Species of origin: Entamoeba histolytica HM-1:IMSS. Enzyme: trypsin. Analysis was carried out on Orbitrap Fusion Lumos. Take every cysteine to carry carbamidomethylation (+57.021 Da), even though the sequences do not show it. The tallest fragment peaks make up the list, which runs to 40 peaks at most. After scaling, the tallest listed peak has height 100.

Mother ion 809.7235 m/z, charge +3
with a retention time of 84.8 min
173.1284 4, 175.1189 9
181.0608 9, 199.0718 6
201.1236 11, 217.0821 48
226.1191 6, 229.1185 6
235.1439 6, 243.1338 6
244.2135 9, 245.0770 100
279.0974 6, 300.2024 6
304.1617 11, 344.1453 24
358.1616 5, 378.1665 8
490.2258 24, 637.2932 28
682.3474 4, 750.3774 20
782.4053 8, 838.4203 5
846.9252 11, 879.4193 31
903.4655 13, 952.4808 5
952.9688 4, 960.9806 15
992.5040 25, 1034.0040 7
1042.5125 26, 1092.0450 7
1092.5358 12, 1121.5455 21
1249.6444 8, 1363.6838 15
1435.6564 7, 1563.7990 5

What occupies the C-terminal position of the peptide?
Arginine [R].

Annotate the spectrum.
175.1189 y1, 304.1617 y2, 490.2258 y4, 637.2932 y5, 750.3774 y6, 879.4193 y7, 992.5040 y8, 1121.5455 y9, 1249.6444 y10, 1363.6838 y11, 682.3474 y11²⁺, 1563.7990 y13, 782.4053 y13²⁺, 846.9252 y14²⁺, 903.4655 y15²⁺, 960.9806 y16²⁺, 1042.5125 y17²⁺, 1092.0450 y18²⁺, 245.0770 b2, 344.1453 b3, 1435.6564 b12, 1034.0040 y17-NH3²⁺, 217.0821 a2, 173.1284 internal SL-CO, 201.1236 internal SL, 229.1185 internal EV, 243.1338 internal IE, 279.0974 internal YD, 358.1616 internal DIE, 378.1665 internal VYD

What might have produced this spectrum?
DEVYDIESLNKEIELFGEER, 0.99

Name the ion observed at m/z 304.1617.
m/z: 304.1617 | Ion: y2 | Description: the last 2 residues (ER), charge 1+

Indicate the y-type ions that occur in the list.
y1, y2, y4, y5, y6, y7, y8, y9, y10, y11, y13, y14, y15, y16, y17 and y18.

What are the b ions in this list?
b2, b3 and b12.